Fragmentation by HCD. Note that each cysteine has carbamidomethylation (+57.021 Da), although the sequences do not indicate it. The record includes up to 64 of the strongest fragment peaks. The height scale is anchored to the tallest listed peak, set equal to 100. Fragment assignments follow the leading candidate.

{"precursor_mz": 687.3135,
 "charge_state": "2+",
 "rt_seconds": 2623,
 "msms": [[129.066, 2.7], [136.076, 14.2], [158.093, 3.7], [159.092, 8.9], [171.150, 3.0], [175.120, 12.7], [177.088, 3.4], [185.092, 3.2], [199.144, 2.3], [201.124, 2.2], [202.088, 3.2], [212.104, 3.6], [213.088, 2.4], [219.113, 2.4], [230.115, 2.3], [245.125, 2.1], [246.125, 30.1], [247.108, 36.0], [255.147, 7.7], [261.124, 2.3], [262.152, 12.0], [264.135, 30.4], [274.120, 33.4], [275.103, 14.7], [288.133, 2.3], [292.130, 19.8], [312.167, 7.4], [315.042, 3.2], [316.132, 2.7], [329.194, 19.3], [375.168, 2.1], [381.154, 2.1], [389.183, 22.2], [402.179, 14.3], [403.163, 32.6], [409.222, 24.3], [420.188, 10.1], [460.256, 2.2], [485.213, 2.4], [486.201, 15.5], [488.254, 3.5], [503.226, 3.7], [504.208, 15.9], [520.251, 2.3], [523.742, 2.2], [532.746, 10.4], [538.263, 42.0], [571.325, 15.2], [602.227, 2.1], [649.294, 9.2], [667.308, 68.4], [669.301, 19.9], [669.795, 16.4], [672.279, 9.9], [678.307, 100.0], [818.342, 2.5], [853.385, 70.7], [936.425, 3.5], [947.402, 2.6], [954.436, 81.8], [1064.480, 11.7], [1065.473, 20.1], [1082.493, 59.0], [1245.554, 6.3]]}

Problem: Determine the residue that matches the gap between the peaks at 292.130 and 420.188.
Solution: The observed gap, 128.058, agrees with the residue mass of glutamine (Q), 128.059.

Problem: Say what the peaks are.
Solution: 175.120 (y1+ +R) | 262.152 (y2+ +S) | 409.222 (y3+ +F) | 538.263 (y4+ +E) | 667.308 (y5+ +E) | 853.385 (y6+ +W) | 954.436 (y7+ +T) | 1082.493 (y8+ +Q) | 1245.554 (y9+ +Y) | 292.130 (b2+ +QY) | 420.188 (b3+ +Q) | 158.093 (y1-NH3+) | 245.125 (y2-NH3+) | 520.251 (y4-H2O+) | 649.294 (y5-H2O+) | 936.425 (y7-H2O+) | 1064.480 (y8-H2O+) | 1065.473 (y8-NH3+) | 532.746 (y8-H2O++) | 274.120 (b2-H2O+) | 275.103 (b2-NH3+) | 402.179 (b3-H2O+) | 403.163 (b3-NH3+) | 503.226 (b4-H2O+) | 504.208 (b4-NH3+) | 818.342 (b6-H2O+) | 947.402 (b7-H2O+) | 264.135 (a2+) | 678.307 (prec-H2O++) | 212.104 (internal-QT-H2O) | 230.115 (internal-QT) | 288.133 (internal-TW) | 316.132 (internal-WE) | 136.076 (immonium Y) | 159.092 (immonium W)

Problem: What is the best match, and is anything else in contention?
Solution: QYQTWEEFSR
Estimated confidence: very high

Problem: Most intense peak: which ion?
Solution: m/z 678.307 corresponds to prec-H2O++, i.e. the whole peptide after loss of water.

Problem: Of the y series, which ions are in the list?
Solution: y1, y2, y3, y4, y5, y6, y7, y8 and y9.

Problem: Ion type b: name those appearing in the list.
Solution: b2 and b3.

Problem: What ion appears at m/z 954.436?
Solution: m/z 954.436 = y7+; the last 7 residues (TWEEFSR), charge 1+.